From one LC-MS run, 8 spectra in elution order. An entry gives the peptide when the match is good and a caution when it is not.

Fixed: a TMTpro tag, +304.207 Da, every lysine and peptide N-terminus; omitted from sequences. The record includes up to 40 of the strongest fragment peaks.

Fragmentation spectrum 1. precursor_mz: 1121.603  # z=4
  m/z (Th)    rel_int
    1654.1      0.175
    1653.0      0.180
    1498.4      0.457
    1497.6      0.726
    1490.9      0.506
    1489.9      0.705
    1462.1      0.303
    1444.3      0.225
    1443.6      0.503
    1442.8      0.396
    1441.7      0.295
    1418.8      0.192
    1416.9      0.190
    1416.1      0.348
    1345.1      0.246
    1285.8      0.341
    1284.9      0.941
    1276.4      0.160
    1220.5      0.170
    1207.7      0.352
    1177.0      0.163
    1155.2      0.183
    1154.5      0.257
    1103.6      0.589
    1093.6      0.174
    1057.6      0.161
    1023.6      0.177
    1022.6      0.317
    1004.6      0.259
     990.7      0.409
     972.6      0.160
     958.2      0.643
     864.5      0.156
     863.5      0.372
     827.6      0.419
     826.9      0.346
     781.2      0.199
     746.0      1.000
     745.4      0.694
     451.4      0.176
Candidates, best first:
  EEASTSLPTKPTQ(deam)GASSASEPQEAPPKPAEDK | uncertain, 55%
  EEASTSLPTKPTQGASSASEPQEAPPKPAEDK via the M+1 peak | outside chance, 20%
  EEASTSLPTKPTQGASSASEPQ(deam)EAPPKPAEDK | outside chance, 5%
Marked peaks (top candidate):
451.4	y1
863.5	y5
1489.9	y8
745.4	y8++
781.2	y9++
958.2	y12++
1416.1	y22++
1022.6	b7
1653.0	b10
826.9	b10++
990.7	b13++
1177.0	b18++
1284.9	b20++
1462.1	b23++
1497.6	b24++
1207.7	b27+++
1004.6	b7-H2O
1276.4	b20-H2O++
1220.5	b9 or b19++
864.5	y5 13C
1023.6	b7 13C
1490.9	y8 13C
1654.1	b10 13C

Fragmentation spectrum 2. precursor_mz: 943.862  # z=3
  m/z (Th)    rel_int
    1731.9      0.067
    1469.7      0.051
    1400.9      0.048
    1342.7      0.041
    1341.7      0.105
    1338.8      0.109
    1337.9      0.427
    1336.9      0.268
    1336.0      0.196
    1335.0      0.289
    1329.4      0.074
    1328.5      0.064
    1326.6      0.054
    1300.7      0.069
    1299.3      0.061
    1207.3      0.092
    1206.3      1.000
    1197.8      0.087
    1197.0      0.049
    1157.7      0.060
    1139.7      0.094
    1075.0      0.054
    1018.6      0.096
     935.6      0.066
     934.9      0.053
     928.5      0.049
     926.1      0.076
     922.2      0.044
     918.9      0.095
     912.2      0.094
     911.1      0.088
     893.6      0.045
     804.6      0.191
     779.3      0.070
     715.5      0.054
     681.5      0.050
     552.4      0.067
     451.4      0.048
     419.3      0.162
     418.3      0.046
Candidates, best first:
  NPPNQ(deam)SSNERPPSLLVIETK | outside chance, 30%
  NPPN(deam)QSSNERPPSLLVIETK | outside chance, 30%
  NPPNQSSN(deam)ERPPSLLVIETK | outside chance, 20%
The fragments leave the site open.
Marked peaks (top candidate):
451.4	y1
552.4	y2
681.5	y3
893.6	y5
1400.9	y10
779.3	y11++
1157.7	y18++
1206.3	y19++
804.6	y19+++
419.3	b1
715.5	b10++
912.2	b14++
1018.6	b16++
1139.7	b18++

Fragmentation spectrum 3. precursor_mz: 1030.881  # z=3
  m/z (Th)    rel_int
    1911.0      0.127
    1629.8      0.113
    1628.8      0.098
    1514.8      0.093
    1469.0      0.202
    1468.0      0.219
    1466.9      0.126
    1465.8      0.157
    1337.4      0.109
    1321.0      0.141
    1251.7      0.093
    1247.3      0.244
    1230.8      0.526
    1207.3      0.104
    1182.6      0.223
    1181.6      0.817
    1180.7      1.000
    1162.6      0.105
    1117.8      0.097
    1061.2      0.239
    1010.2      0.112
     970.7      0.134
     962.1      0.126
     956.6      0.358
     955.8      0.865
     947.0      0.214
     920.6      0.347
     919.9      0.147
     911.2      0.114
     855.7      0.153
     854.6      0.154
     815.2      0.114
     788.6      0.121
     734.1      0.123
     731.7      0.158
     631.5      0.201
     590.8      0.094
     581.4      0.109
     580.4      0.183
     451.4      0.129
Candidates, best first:
  YLSSVSSQETQGGPLAPMTGTIEK via the M+1 peak | favoured, 65%
  YLSSVSSQETQ(deam)GGPLAPMTGTIEK | outside chance, 10%
  YLSSVSSQ(deam)ETQGGPLAPMTGTIEK | outside chance, 10%
Marked peaks (top candidate):
451.4	y1
580.4	y2
1180.7	y8
590.8	y8++
1251.7	y9
731.7	y11++
788.6	y13++
854.6	b5
1514.8	b11
1628.8	b13
815.2	b13++
919.9	b15++
955.8	b16++
1162.6	y8-H2O
911.2	b15-H2O++
1181.6	y8 13C
1629.8	b13 13C

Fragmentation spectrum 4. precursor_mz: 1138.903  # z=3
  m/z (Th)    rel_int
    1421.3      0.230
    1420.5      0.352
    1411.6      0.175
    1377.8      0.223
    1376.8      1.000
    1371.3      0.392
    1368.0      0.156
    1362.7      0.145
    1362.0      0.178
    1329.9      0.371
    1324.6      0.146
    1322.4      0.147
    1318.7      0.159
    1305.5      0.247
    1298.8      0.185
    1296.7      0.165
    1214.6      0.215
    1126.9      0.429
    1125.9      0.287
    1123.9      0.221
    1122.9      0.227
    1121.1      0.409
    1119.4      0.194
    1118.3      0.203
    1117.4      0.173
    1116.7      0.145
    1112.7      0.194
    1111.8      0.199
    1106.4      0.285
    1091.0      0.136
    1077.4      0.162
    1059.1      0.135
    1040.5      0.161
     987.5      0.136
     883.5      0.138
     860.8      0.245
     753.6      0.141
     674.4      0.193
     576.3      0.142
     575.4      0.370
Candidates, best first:
  ATYIGTSNWSGN(deam)YFTETAGTSLLVTQNGR | uncertain, 45%
  ATYIGTSNWSGNYFTETAGTSLLVTQNGR via the M+1 peak | outside chance, 10%
Deamidation and a 13C precursor both add about 1 Da.
Marked peaks (top candidate):
575.4	y5
674.4	y6
987.5	y9
1059.1	y20++
753.6	b4
1298.8	b9
1214.6	b20++
1371.3	b23++
1420.5	b24++
1040.5	b16-H2O++
1126.9	b18-H2O++
576.3	y5 13C

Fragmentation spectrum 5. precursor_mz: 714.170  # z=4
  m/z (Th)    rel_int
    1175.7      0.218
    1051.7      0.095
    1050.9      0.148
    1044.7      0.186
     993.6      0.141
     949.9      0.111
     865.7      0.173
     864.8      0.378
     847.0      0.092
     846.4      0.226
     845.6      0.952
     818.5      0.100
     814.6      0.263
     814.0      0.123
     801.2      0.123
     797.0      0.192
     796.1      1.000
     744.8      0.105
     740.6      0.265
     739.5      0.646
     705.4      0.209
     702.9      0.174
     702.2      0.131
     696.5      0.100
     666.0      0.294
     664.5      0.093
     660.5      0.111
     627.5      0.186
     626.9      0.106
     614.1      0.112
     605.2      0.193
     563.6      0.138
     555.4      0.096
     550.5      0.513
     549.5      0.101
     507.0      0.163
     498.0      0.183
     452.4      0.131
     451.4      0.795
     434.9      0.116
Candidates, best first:
  IHVVDSGLTFNLPYPLILRPQR via the M+1 peak | probable, 85%
  IHVVDSGLTFN(deam)LPYPLILRPQR | outside chance, 10%
Deamidation and a 13C precursor both add about 1 Da.
Marked peaks (top candidate):
626.9	y10++
814.0	y13++
864.8	y14++
949.9	y16++
1050.9	y18++
555.4	b2
434.9	b5++
507.0	b7++
563.6	b8++
614.1	b9++
744.8	b11++
801.2	b12++

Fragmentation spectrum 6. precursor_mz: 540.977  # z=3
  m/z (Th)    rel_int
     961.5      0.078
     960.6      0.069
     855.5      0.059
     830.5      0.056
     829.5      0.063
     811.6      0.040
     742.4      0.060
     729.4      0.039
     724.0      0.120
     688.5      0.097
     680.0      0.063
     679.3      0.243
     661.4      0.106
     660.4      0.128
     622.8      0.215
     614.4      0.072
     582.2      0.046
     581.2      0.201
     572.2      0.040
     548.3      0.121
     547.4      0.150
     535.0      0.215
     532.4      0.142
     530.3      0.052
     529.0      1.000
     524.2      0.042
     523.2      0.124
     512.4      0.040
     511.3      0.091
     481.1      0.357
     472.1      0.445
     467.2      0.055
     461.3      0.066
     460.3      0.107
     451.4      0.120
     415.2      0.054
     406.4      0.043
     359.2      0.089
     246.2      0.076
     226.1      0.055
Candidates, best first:
  YIFTMLSTLAR via the M+1 peak | secure, 99%
Marked peaks:
246.2	y2
359.2	y3
460.3	y4
547.4	y5
660.4	y6
829.5	b4
960.6	b5
481.1	b5++
530.3	y5-NH3
511.3	y9-H2O++
811.6	b4-H2O
472.1	b5-H2O++
581.2	b7++ or b2
622.8	b8-H2O++ or b8-NH3++
535.0	precursor-H2O+++

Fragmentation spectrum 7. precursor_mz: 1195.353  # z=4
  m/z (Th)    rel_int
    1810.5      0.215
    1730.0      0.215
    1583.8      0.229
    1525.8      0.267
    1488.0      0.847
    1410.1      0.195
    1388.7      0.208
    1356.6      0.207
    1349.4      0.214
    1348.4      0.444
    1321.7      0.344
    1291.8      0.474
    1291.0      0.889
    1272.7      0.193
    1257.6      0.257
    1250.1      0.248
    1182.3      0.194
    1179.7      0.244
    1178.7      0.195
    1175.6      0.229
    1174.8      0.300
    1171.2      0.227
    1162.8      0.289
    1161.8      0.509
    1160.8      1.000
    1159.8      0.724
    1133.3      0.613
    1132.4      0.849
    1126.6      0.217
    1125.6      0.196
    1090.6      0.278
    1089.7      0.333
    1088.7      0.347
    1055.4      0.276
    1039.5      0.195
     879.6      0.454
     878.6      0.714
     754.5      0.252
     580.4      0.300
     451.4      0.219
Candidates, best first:
  ALLYLPIAPEVEDPEENPYGPPPDAVQTSLMDEGASSEK via the M+1 peak | uncertain, 40%
  ALLYLPIAPEVEDPEENPYGPPPDAVQ(deam)TSLMDEGASSEK | outside chance, 25%
  ALLYLPIAPEVEDPEEN(deam)PYGPPPDAVQTSLMDEGASSEK | outside chance, 10%
Marked peaks (top candidate):
451.4	y1
580.4	y2
754.5	y4
1126.6	y8
1257.6	y9
1132.4	y19++
1160.8	y20++
1291.0	y22++
878.6	b5
1088.7	b7
1159.8	b8
1488.0	b25-H2O++
879.6	b5 13C

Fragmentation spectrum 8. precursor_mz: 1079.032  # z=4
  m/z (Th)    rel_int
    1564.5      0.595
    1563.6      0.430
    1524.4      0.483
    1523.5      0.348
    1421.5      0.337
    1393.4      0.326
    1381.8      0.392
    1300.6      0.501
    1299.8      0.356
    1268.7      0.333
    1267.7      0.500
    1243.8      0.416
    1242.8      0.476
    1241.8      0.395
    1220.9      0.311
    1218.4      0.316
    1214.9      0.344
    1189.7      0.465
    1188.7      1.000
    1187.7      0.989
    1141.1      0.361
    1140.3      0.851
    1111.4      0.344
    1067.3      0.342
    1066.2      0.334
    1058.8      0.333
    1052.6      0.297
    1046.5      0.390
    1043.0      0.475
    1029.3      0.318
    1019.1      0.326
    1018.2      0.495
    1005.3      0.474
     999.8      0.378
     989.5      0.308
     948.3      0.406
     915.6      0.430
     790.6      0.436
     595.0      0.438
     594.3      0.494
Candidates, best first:
  TLSAISSSTDPTSYDGFGPFM(ox)PGFDIIPYNDLPALER via the M+1 peak | uncertain, 50%
Marked peaks:
1187.7	y10
1300.6	y11
1111.4	y19++
1241.8	y22++
1523.5	y27++
790.6	b5
1267.7	b10
1046.5	b18++
1563.6	b27++
1268.7	b10 13C

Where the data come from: The material is from Homo sapiens. HEK293T cells were subjected to Torin1 treatment or withdrawal of single amino acids, and newly synthesized proteins were labelled with azidohomoalanine, enriched on streptavidin and quantified by TMTpro 16plex. Sample conditions: strain: HEK293T; material: cultured cells; extract: AHA-labelled newly synthesized proteins, streptavidin enrichment. The protein sample was treated with trypsin for digestion. How were the spectra acquired? On Orbitrap Fusion Lumos, using CID. Expect fragment mass errors of up to 0.5 m/z.